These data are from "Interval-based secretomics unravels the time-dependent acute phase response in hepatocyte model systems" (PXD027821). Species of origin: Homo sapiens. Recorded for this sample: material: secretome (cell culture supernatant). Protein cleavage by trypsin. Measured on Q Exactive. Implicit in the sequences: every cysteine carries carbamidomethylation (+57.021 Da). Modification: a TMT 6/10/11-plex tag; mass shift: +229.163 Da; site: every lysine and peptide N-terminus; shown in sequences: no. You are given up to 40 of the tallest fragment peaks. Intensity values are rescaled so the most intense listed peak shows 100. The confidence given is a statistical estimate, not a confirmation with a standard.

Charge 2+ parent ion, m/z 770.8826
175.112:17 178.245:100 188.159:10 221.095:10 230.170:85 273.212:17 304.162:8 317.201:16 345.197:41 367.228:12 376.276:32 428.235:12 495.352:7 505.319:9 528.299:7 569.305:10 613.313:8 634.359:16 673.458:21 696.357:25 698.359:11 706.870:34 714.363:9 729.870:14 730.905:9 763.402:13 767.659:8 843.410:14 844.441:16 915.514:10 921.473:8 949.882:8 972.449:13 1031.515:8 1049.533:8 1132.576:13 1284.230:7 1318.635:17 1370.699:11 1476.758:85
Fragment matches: 376.28: y1; 505.32: y2; 634.36: y3; 763.40: y4; 921.47: y6; 1049.53: y7; 345.20: b1; 1031.52: y7-H2O; 1132.58: y8-CH4SO; 428.24: b2-CH4SO; 613.31: b4-CH4SO; 714.36: b5-CH4SO; 843.41: b6-CH4SO; 972.45: b7-CH4SO; 317.20: a1; 230.17: cleaved tag
Candidates, best first:
1. DM(ox)QGTEEEK, probability 0.99
Elemental formula: C57[13C]8H107N13[15N]2O25S
Calculated monoisotopic mass: 1539.7492 Da
Intensity explained: 39%
Cleavages seen: 7 of 8
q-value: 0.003
Source protein: Microtubule-associated protein 2 (MAP2, P11137)
Taxon: Homo sapiens
Precursor neutral mass: 1539.751 Da